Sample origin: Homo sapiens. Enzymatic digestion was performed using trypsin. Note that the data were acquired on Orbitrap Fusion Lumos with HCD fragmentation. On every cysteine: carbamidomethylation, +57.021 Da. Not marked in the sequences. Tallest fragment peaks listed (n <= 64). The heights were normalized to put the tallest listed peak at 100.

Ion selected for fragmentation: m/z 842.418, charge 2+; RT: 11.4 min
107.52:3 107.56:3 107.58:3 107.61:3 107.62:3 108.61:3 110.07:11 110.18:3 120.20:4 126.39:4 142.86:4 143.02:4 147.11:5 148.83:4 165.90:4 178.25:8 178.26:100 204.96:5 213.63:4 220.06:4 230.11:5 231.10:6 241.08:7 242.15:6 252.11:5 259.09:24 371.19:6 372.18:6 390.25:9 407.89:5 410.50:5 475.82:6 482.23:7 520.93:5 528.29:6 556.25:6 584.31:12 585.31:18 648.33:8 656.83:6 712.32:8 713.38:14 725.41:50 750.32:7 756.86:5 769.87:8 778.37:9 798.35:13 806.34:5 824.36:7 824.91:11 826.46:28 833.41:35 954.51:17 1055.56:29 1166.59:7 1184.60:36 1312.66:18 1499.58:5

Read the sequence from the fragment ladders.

Neutral mass 1682.821 Da (precursor m/z 842.418, 2+).

Starting from water plus a proton (19.018), the y series reads from the C-terminus:
y1 147.11: +128.09 = K
y3 390.25: +243.14 = possibly D + K, or R + S (order not shown)
y 725.41: +335.16 = a stretch that the mass alone does not identify
y 826.46: +101.05 = T
y 954.51: +128.05 = Q
y 1055.56: +101.05 = T
y 1184.60: +129.04 = E
y 1312.66: +128.06 = Q
Interval from the last y ion to the full peptide (MH+): 371.17 = a stretch that the mass alone does not identify

b ladder as read from the N-terminus, with a proton (1.007) as the base:
b2 259.09: +258.08 = a gap consistent with E + E
b3 372.18: +113.09 = L/I

Together the steps give <gap 258.08>LQETQT<gap 335.16><gap 243.14>K, with each open stretch written as its mass. Read L as L or I.

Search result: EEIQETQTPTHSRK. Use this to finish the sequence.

258.08 = EE (calculated 258.085)
335.16 = PTH (calculated 335.159)
243.14 = SR (calculated 243.133)
Total: 1682.822 Da calculated, 1682.821 Da from the precursor.

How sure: almost certain, 99%
Fragment ions: 147.11 = y(1), 390.25 = y(3), 725.41 = y(6), 826.46 = y(7), 954.51 = y(8), 1055.56 = y(9), 528.29 = y(9) 2+, 1184.60 = y(10), 1312.66 = y(11), 656.83 = y(11) 2+, 713.38 = y(12) 2+, 259.09 = b(2), 372.18 = b(3), 1166.59 = y(10)-H2O, 648.33 = y(11)-NH3 2+, 241.08 = b(2)-H2O, 482.23 = b(4)-H2O, 712.32 = b(6)-H2O, 231.10 = a(2), 833.41 = precursor-H2O 2+, 230.11 = internal TQ, 242.15 = internal IQ, 371.19 = internal EIQ, 110.07 = immonium H